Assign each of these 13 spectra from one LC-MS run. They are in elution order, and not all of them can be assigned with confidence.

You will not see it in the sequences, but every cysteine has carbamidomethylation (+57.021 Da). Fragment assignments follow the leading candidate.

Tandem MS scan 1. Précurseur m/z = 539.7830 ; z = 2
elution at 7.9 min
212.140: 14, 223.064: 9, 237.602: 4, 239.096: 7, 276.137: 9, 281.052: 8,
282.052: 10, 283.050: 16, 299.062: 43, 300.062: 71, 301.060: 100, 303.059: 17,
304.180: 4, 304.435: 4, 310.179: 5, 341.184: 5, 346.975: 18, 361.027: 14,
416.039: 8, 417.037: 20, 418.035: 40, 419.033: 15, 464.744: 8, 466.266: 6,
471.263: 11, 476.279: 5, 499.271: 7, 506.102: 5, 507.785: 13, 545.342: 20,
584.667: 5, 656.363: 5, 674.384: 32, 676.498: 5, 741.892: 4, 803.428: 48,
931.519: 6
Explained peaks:
y4	545.342
y5	674.384
y6	803.428
y7	931.519
y7^2	466.266
b2	276.137
b2-64	212.140
b3-64	341.184
precursor-64^2	507.785
Putative peptide: M[Oxidation]KEEGK[Lactyl]IR
Probability correct: 70%

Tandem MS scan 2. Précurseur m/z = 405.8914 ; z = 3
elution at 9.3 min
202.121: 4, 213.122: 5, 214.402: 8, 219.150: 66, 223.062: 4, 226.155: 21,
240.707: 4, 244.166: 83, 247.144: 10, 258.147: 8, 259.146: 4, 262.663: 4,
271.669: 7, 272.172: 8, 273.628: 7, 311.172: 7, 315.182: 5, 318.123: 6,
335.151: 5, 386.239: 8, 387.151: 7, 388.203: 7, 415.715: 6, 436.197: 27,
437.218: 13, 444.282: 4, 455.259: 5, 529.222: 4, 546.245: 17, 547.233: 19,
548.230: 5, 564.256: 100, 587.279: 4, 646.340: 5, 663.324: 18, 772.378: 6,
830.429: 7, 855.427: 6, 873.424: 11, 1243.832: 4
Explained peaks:
y2	244.166
y4	444.282
y6	646.340
y8	830.429
y8^2	415.715
b2	258.147
b3	386.239
b7	772.378
b8	873.424
b8^2	437.218
y2-18	226.155
b8-18	855.427
internal-PSSD	387.151
Putative peptide: K[Lactyl]GKPSSDTVPK
Probability correct: 85%

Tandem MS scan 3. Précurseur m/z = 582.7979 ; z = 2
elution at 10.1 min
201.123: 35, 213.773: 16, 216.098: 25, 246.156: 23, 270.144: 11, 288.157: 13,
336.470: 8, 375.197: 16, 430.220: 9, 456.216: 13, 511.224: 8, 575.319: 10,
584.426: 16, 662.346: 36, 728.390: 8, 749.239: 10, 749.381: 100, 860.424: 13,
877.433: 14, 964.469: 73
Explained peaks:
y2	246.156
y3	375.197
y4	575.319
y5	662.346
y6	749.381
y7	877.433
y8	964.469
b2	201.123
b3	288.157
y7-17	860.424
y7-18^2	430.220
b3-18	270.144
internal-SQ	216.098
Putative peptide: SLSQSSK[Lactyl]EAR
Probability correct: 90%

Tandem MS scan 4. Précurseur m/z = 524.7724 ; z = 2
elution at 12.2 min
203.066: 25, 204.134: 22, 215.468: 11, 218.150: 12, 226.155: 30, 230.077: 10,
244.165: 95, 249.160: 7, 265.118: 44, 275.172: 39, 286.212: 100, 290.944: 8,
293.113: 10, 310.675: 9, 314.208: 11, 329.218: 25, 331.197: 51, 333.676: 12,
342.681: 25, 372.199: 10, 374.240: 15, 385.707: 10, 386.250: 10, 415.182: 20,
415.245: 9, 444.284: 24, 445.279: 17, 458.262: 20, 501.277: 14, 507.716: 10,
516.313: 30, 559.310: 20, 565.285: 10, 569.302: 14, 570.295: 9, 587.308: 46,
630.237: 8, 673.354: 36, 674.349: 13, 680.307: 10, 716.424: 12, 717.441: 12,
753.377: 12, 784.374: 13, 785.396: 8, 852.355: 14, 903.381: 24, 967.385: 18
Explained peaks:
y2	204.134
y3	275.172
y4	374.240
y5	445.279
y6	516.313
y7	716.424
b2	203.066
Putative peptide: SDEK[Lactyl]AAVAGK via the M+1 peak
Probability correct: 90%

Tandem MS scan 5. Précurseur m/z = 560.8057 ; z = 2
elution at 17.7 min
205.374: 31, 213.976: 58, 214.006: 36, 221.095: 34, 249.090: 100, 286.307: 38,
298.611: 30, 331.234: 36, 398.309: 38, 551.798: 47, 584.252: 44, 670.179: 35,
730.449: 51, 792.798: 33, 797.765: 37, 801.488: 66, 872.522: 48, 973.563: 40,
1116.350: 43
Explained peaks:
y3	331.234
y6	730.449
y7	801.488
y8	872.522
y9	973.563
b2	249.090
a2	221.095
precursor-18^2	551.798
Putative peptide: M[Oxidation]TAAQK[Lactyl]ALAK
Probability correct: 85%

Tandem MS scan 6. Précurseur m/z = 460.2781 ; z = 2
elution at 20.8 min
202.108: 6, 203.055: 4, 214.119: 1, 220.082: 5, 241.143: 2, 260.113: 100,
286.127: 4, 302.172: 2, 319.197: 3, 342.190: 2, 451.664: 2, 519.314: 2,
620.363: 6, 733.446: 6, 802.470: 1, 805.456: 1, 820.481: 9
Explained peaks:
y3	319.197
y4	519.314
y5	620.363
y6	733.446
y7	820.481
y3-17	302.172
y7-18	802.470
Putative peptide: VSLTK[Lactyl]TAK
Probability correct: 75%

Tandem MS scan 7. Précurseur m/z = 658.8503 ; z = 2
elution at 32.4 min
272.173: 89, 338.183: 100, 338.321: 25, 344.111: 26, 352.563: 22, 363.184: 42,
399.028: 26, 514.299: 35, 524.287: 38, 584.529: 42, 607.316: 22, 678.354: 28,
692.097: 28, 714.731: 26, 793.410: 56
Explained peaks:
y3	363.184
y7	793.410
b2	338.183
b4	524.287
b6	678.354
Putative peptide: HK[Lactyl]SVPGYLSEK
Probability correct: 40%

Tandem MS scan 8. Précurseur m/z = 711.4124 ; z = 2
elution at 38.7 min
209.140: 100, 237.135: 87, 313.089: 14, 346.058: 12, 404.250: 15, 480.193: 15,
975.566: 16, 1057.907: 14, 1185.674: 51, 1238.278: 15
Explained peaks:
y3	404.250
y9	975.566
y11	1185.674
b2	237.135
a2	209.140
Putative peptide: HVPLSGSQIVK[Lactyl]GK
Probability correct: 35%

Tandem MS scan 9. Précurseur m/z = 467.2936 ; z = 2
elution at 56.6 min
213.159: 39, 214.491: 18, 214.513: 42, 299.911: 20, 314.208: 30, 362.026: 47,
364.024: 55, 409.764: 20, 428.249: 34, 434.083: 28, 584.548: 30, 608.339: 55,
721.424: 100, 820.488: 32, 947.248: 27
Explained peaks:
y4	608.339
y5	721.424
y6	820.488
b2	213.159
internal-IK[Lactyl]N	428.249
Putative peptide: LVIK[Lactyl]NFK
Probability correct: 70%
Lower-ranked matches: LVIKNFK[Lactyl] - 5%

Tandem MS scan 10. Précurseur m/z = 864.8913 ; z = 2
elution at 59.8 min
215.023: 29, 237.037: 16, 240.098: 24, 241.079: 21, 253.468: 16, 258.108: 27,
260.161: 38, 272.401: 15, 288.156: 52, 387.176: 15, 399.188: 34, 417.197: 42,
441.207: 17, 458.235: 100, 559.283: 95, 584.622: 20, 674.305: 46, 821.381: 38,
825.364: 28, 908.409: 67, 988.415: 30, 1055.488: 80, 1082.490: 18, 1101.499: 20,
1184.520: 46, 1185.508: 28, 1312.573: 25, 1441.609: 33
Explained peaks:
y4	458.235
y5	559.283
y10	1184.520
y11	1312.573
y12	1441.609
b2	288.156
b3	417.197
b5	674.305
b6	821.381
b7	908.409
b8	1055.488
y4-17	441.207
b3-18	399.188
a2	260.161
internal-EQ-18	240.098
internal-EQ	258.108
Putative peptide: K[Lactyl]SEQEFSFDTPADR
Probability correct: 90%

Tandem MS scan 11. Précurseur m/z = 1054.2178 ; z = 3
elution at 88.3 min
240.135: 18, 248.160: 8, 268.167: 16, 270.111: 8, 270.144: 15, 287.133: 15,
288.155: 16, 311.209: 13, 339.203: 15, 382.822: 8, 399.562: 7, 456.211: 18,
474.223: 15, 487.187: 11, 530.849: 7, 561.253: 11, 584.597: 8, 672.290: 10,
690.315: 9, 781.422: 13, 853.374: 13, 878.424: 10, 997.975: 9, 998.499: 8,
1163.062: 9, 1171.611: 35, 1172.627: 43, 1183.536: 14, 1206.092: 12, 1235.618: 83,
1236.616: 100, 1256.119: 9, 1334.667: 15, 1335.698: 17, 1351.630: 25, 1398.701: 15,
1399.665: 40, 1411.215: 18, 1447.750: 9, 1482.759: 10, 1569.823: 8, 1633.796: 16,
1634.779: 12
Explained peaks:
y10	1183.536
y12	1351.630
y16^2	878.424
y22^2	1206.092
y26^2	1411.215
b3	268.167
b4	339.203
a4	311.209
Putative peptide: VPAAPITVSK[Lactyl]EAPAPVAHPAPGGPEEQWQR via the M+1 peak
Probability correct: 40%

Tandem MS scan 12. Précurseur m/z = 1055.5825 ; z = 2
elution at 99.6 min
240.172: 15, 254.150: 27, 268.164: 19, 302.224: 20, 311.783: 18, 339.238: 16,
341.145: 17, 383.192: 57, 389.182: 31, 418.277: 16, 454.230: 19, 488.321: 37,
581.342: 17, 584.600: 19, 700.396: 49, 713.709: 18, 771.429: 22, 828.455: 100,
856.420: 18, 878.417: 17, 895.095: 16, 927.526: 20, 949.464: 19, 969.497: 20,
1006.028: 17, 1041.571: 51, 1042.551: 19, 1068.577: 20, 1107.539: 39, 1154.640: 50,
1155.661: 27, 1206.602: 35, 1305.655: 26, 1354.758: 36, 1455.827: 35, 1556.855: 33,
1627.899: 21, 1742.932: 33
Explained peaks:
y4	488.321
y6	700.396
y7	771.429
y8	828.455
y9	927.526
y10	1041.571
y11	1154.640
y12	1354.758
y13	1455.827
y14	1556.855
y15	1627.899
y16	1742.932
b3	254.150
b10	1068.577
internal-PGI	268.164
internal-GAPD	341.145
internal-PGID	383.192
internal-PGIDA	454.230
Putative peptide: VPGIDATTK[Lactyl]LNVGAPDVTLR via the M+1 peak
Probability correct: 90%

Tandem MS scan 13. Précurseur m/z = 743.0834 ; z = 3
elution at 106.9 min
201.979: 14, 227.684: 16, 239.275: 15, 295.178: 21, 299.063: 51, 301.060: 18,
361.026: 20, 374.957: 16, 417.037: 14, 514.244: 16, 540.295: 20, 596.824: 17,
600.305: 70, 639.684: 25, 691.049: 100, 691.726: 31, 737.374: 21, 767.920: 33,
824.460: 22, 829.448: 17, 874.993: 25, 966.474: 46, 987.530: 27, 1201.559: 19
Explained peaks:
y5	600.305
y6	737.374
y8	966.474
y10^2	596.824
y13^2	767.920
y14^2	824.460
y15^2	874.993
y18^2	987.530
y19^3	691.049
Putative peptide: GVPGPATLAK[Lactyl]ALLQTHPEAQR
Probability correct: 40%

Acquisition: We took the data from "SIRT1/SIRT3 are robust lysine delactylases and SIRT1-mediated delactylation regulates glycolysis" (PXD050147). Sample source (organism): Homo sapiens. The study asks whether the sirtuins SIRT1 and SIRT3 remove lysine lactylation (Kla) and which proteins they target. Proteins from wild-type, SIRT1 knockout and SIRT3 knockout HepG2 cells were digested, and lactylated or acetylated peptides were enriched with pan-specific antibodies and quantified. The sample: strain: HepG2; material: cells; health: hepatoblastoma; genotype: SIRT1 knockout; extract: lysine lactylation peptide enrichment (pan anti-Kla). Digestion protease: trypsin. MS/MS on Q Exactive HF, fragmentation by HCD.